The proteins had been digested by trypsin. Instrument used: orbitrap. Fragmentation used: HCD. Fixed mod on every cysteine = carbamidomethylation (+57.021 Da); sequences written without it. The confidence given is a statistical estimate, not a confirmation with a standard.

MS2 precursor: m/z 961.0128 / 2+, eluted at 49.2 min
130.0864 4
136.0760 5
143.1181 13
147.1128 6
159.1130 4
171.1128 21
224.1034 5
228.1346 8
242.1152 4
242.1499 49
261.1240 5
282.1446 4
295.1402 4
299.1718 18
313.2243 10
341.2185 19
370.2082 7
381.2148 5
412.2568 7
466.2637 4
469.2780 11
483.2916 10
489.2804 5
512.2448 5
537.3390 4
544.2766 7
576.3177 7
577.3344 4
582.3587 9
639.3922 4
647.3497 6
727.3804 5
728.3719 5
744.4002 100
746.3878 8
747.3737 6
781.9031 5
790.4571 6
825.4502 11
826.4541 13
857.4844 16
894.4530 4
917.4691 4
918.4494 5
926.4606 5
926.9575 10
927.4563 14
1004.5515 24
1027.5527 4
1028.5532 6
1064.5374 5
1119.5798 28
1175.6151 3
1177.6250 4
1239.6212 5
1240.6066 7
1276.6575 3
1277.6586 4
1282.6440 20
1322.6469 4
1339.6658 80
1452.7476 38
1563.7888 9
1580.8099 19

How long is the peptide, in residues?
Residue count: 18.

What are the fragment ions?
y4: 489.2804
y6: 647.3497
y7: 744.4002
y8: 857.4844
y9: 1004.5515
y10: 1119.5798
y11: 1282.6440
y12: 1339.6658
y13: 1452.7476
y14: 1580.8099
b2: 171.1128
b3: 242.1499
b4: 341.2185
b5: 469.2780
b6: 582.3587
b9: 917.4691
b10: 1064.5374
b11: 1177.6250
y7-NH3: 727.3804
y12-NH3: 1322.6469
y14-NH3: 1563.7888
y14-H2O(2+): 781.9031
a2: 143.1181
a4: 313.2243
int(VQ): 228.1346
int(AVQ): 299.1718
int(AVQL): 412.2568
Y immonium: 136.0760

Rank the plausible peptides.
AVAVQLGYDFLPGTTVNR
How sure: very strong